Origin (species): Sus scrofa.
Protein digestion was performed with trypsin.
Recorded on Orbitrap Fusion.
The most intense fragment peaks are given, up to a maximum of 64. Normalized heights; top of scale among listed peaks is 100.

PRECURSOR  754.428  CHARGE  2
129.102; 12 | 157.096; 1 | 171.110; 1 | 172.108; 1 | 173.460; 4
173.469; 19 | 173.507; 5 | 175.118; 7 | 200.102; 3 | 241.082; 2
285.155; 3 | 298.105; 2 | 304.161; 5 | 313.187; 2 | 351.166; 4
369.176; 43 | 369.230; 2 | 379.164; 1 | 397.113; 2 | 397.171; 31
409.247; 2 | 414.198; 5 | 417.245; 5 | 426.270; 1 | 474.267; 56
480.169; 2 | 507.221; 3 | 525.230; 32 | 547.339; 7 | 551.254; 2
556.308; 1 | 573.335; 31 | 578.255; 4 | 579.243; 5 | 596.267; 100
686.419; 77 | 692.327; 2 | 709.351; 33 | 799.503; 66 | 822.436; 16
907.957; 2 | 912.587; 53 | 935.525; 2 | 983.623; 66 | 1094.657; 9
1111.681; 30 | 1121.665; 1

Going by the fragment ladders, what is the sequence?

In neutral form, the 2+ precursor at m/z 754.428 has a mass of 1506.841 Da.

y ions: C-terminus first, starting mass water plus a proton (19.018):
y1 175.118: +156.100 = R
y2 304.161: +129.043 = E
y3 417.245: +113.084 = L/I
y4 474.267: +57.022 = G
y5 573.335: +99.068 = V
y6 686.419: +113.084 = L/I
y7 799.503: +113.084 = L/I
y8 912.587: +113.084 = L/I
y9 983.623: +71.036 = A
y10 1111.681: +128.058 = Q
MH+ exceeds the last y ion by 396.17, corresponding to an open gap

Beginning at a proton (1.007), read the b ions from the N-terminus:
b? 241.082: +240.075 = an open gap
b? 298.105: +57.023 = G
b? 397.171: +99.066 = V
b? 525.230: +128.059 = Q
b? 596.267: +71.037 = A
b? 709.351: +113.084 = L/I
b? 822.436: +113.085 = L/I
b? 935.525: +113.089 = L/I

Putting the steps together: <240.075>GVQALLLVGLER. This is not a full sequence. L = Leu or Ile.

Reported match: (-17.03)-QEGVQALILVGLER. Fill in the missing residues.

Gap 240.075 -> (-17.03)-QE (240.075)
Calculated mass 1506.841 Da; observed 1506.841 Da.

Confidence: 99%
Interpreted peaks:
m/z 175.12: y1 +R
m/z 304.16: y2 +E
m/z 417.25: y3 +L
m/z 474.27: y4 +G
m/z 573.34: y5 +V
m/z 686.42: y6 +L
m/z 799.50: y7 +I
m/z 912.59: y8 +L
m/z 983.62: y9 +A
m/z 1111.68: y10 +Q
m/z 241.08: b2 +(-17.03)-QE
m/z 298.11: b3 +G
m/z 397.17: b4 +V
m/z 525.23: b5 +Q
m/z 596.27: b6 +A
m/z 709.35: b7 +L
m/z 822.44: b8 +I
m/z 935.53: b9 +L
m/z 556.31: y5-NH3
m/z 1094.66: y10-NH3
m/z 547.34: y10-H2O 2+
m/z 379.16: b4-H2O
m/z 507.22: b5-H2O
m/z 578.26: b6-H2O
m/z 579.24: b6-NH3
m/z 692.33: b7-NH3
m/z 369.18: a4
m/z 129.10: int GV-CO
m/z 157.10: int GV
m/z 172.11: int QA-CO
m/z 200.10: int QA
m/z 285.16: int GVQ
m/z 313.19: int QAL
m/z 414.20: int EGVQ
m/z 426.27: int QALI